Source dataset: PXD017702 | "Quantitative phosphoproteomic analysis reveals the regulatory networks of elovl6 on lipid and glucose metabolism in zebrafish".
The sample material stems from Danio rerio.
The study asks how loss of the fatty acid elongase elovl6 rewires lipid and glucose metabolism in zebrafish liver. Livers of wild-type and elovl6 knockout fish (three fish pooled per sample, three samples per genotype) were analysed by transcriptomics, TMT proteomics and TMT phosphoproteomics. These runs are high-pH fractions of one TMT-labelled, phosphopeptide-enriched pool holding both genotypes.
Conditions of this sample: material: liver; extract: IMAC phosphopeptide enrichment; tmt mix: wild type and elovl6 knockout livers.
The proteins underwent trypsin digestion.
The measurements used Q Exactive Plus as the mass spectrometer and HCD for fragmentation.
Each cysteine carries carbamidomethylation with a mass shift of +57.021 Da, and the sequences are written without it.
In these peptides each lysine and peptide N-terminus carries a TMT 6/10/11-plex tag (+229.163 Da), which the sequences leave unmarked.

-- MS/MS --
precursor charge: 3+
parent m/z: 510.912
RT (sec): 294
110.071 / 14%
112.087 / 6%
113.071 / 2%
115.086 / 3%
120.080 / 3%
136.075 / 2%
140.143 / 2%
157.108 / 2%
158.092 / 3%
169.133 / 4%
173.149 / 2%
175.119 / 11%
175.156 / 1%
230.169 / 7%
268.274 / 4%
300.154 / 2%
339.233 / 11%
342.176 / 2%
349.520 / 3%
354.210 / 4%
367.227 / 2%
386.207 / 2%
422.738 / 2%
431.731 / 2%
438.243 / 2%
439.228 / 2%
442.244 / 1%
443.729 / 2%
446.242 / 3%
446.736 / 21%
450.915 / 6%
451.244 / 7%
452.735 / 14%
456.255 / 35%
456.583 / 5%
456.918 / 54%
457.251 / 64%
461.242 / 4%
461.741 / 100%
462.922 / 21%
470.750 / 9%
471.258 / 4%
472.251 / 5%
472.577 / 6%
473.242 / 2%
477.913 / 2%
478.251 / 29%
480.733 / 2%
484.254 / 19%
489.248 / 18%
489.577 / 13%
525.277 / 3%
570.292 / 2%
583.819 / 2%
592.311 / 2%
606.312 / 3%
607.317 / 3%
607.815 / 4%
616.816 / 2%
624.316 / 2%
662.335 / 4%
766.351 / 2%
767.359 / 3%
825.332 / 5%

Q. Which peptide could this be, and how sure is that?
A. HM[+15.9949]TRHS[+79.9663]PPSR (confidence 0.99)

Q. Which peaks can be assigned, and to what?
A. imm. H (110.071), imm. R-NH3 (112.087), y1-H2O (157.108), y1-NH3 (158.092), y1 (175.119), intact tag (230.169), a1 (339.233), y3-NH3 (342.176), b1 (367.227), b4++ (386.207), y4-H2O (438.243), y4-NH3 (439.228), y4 (456.255), p-H3PO4+++ (478.251), b6-H3PO4++ (489.248), p-CH4SO+++ (489.577), y5-H3PO4 (525.277), y6-H3PO4 (662.335)

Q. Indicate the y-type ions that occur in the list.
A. y1 and y4.

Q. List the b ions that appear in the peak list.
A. b1 and b4.

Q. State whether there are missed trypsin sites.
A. The peptide has 1, after R4.